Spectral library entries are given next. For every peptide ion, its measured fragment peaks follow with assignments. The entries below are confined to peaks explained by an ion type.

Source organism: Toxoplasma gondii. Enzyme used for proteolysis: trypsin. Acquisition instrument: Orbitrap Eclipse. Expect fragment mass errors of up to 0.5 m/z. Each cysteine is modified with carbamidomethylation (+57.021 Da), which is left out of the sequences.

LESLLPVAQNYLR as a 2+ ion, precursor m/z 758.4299
    1273.87   40 y11
    1074.72   58 y9 M+1
    1073.70   96 y9
    961.65   610 y8 M+1
    960.65   1000 y8
    943.61   29 y8-NH3
    863.55   33 y7
    765.49   41 y6 M+1
    764.49   89 y6
    693.46   34 y5
    537.41   39 y9^2+
    528.43   49 a5
    444.30   37 b4 M+1
    443.24   110 b4
    425.29   126 b4-H2O
    415.33   56 a4
    330.19   190 b3
    312.23   142 b3-H2O
    243.23   109 b2
    215.17   63 a2
    175.06   36 y1
How sure: 99%

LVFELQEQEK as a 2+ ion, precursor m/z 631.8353
    1149.69   70 y9
    1051.65   535 y8 M+1
    1050.63   852 y8
    1033.68   61 y8-NH3
    904.48   139 y7 M+1
    903.52   338 y7
    775.51   231 y6 M+1
    774.52   571 y6
    662.46   128 y5 M+1
    661.42   227 y5
    644.35   145 y5-NH3
    533.34   232 y4
    525.86   153 y8^2+
    404.32   119 y3
    386.26   158 y3-H2O
    360.20   60 b3
    276.17   59 y2
    258.16   264 y2-H2O
    213.17   417 b2
    185.18   1000 a2
    147.13   141 y1
    129.16   246 y1-H2O
    120.09   473 F immonium
How sure: 99%